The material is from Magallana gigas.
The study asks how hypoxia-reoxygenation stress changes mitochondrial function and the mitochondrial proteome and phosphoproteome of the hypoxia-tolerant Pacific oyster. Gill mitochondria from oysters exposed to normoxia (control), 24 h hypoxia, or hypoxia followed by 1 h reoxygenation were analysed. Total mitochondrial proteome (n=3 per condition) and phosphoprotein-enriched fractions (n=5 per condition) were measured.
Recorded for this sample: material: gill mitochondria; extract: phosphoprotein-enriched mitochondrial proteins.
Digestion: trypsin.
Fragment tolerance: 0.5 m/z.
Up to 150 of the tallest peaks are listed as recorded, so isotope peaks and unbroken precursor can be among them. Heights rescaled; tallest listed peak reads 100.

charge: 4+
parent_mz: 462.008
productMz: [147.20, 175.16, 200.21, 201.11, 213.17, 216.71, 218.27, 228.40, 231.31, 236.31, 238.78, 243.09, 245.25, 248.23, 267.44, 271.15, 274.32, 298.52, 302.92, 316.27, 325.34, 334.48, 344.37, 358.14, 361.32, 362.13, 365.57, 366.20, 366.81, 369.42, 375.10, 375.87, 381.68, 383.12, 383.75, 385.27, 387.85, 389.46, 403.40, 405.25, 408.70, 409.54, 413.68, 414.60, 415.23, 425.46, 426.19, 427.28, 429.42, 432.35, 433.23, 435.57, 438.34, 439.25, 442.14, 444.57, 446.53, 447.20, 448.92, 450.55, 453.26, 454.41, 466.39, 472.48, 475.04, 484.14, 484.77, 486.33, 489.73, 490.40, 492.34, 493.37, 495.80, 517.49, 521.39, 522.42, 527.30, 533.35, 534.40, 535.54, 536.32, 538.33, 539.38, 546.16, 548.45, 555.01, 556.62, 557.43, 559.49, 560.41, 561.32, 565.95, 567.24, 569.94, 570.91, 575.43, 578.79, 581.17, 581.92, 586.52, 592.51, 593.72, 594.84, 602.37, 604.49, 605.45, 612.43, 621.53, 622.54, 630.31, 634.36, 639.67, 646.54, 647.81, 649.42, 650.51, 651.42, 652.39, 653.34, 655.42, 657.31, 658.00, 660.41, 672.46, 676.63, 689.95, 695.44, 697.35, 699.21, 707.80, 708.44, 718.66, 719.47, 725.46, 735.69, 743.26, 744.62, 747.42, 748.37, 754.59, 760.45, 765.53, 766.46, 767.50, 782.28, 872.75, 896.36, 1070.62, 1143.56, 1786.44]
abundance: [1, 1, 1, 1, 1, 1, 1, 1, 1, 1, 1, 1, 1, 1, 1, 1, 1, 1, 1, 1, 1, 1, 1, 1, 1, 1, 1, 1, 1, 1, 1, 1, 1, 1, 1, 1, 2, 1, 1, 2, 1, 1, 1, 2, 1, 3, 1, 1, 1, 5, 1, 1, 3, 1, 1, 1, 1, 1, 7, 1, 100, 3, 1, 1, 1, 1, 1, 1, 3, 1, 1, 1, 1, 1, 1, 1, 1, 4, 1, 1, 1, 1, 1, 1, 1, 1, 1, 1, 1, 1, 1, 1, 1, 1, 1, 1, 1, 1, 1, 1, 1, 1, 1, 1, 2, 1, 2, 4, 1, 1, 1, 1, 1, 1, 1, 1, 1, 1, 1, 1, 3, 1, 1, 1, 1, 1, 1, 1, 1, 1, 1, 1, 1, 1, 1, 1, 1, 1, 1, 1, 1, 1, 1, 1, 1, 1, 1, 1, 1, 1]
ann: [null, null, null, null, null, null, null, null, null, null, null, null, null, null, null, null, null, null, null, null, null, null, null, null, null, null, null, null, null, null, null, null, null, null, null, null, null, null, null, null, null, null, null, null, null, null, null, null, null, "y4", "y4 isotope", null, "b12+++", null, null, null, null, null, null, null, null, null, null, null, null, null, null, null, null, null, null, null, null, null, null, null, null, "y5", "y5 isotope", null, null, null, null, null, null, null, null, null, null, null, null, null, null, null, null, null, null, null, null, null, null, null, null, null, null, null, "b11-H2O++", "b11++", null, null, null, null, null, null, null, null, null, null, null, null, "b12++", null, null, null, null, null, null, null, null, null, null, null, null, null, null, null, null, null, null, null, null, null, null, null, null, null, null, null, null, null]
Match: ELKPAKPYGEQATALTK
Confidence in the match: 0.90
Calculated monoisotopic mass: 1844.0044 Da; Matched intensity: 11%; Bonds covered: 3 of 16; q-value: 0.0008; Neutral mass: 1844.003 Da